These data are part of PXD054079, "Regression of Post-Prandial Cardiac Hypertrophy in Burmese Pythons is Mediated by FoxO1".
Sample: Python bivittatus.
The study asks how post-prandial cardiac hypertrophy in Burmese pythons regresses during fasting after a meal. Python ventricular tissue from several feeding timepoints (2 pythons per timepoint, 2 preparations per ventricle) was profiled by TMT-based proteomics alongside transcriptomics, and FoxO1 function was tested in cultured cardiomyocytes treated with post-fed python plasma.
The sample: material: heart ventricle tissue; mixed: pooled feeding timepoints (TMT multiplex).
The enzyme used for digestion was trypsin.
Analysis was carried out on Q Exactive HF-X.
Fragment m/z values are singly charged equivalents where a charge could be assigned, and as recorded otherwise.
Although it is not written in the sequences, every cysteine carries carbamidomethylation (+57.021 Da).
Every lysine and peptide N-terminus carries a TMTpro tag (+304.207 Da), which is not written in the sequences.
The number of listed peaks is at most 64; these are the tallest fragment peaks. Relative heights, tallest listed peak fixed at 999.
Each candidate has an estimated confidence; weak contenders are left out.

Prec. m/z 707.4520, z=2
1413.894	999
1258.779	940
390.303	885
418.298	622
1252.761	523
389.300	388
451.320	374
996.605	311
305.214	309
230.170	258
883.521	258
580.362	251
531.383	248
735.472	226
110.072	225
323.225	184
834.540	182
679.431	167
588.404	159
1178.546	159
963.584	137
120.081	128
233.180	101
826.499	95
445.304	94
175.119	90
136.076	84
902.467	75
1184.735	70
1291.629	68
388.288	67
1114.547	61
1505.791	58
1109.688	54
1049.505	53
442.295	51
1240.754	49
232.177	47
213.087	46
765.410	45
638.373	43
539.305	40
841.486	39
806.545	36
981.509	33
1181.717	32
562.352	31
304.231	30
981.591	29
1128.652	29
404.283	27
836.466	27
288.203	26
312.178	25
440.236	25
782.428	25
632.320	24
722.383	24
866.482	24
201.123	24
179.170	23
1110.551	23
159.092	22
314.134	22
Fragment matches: y1 = 451.320 | y2 = 580.362 | y3 = 679.431 | y4 = 826.499 | y5 = 883.521 | y6 = 996.605 | b1 = 418.298 | b2 = 531.383 | b3 = 588.404 | b4 = 735.472 | b5 = 834.540 | b6 = 963.584 | y2-H2O = 562.352 | a1 = 390.303 | a5 = 806.545 | p = 1413.894 | imm. F = 120.081 | whole tag = 305.214
Likeliest peptide: ILGFVEK - confident, 99%
Chemical formula: C55[13C]14H114N10[15N]4O16
Monoisotopic mass: 1412.8888 Da
Intensity explained: 55%
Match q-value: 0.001
Protein: Maestro heat-like repeat-containing protein family member 1 isoform X4 (MROH1, A0A9F5J4N6)
Location: 1436-1442
Order taken from the database: none